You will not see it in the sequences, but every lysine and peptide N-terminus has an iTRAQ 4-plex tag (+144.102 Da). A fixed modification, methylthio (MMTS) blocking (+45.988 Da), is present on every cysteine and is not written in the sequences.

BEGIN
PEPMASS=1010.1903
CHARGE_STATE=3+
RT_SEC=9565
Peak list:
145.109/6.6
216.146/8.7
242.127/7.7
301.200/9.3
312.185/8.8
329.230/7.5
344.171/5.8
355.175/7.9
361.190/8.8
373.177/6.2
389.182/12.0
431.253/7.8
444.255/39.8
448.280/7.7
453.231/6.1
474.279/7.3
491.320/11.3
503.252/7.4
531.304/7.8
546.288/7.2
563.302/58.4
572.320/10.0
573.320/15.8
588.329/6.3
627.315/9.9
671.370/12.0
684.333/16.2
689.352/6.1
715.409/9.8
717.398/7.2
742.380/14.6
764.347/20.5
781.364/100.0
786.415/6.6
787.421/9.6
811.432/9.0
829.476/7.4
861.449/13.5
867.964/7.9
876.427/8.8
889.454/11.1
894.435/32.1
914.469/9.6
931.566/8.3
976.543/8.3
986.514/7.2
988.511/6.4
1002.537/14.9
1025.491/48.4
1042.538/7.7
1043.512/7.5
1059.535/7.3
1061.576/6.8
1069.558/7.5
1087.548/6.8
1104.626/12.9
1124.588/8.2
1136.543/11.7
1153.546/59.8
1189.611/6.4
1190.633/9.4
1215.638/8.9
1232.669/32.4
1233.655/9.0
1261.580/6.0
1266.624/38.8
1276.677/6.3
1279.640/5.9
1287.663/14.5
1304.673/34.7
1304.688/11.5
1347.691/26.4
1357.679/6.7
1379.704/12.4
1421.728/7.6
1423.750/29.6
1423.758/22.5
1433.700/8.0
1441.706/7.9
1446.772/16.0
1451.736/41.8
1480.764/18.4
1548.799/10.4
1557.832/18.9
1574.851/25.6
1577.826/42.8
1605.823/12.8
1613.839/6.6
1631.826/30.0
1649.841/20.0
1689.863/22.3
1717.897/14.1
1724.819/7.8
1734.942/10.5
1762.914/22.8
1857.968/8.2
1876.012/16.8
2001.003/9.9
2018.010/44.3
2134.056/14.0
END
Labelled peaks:
m/z 781.364: y7
m/z 894.435: y8
m/z 1025.491: y9
m/z 1153.546: y10
m/z 1266.624: y11
m/z 1379.704: y12
m/z 1480.764: y13
m/z 1577.826: y14
m/z 1233.655: y20++
m/z 448.280: b2
m/z 563.302: b3
m/z 531.304: b6++
m/z 1190.633: b7
m/z 1304.688: b8
m/z 1451.736: b9
m/z 1548.799: b10
m/z 1649.841: b11
m/z 1762.914: b12
m/z 1876.012: b13
m/z 1002.537: b14++
m/z 1124.588: b16++
m/z 764.347: y7-NH3
m/z 876.427: y8-H2O
m/z 1136.543: y10-NH3
m/z 431.253: b2-NH3
m/z 546.288: b3-NH3
m/z 1287.663: b8-NH3
m/z 1631.826: b11-H2O
m/z 1059.535: b15-NH3++
m/z 1276.677: a8
m/z 1423.750: a9
m/z 1734.942: a12
m/z 389.182: int PGSF
m/z 742.380: int PKEEN
m/z 889.454: int PKEENF
m/z 145.109: intact tag
Peptide candidates:
1. FRDPKEENFPTLLQMLPGSFMSR: 99%
Intensity explained: 51% | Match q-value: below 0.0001 | Protein match: Phosphoribulokinase (DN052_05595, A0A2W1KUC0) | Residues: 234-256 | Organism: Acidithiobacillus ferrooxidans | Neutral mass: 3027.549 Da | Order not fixed by the main ion series: F1-R2, P4-E6, P17-R23

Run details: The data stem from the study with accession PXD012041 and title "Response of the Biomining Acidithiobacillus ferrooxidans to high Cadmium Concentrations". Derived from Acidithiobacillus ferrooxidans ATCC 53993. The proteins had been digested by trypsin. The experiment used TripleTOF 5600 as its mass spectrometer.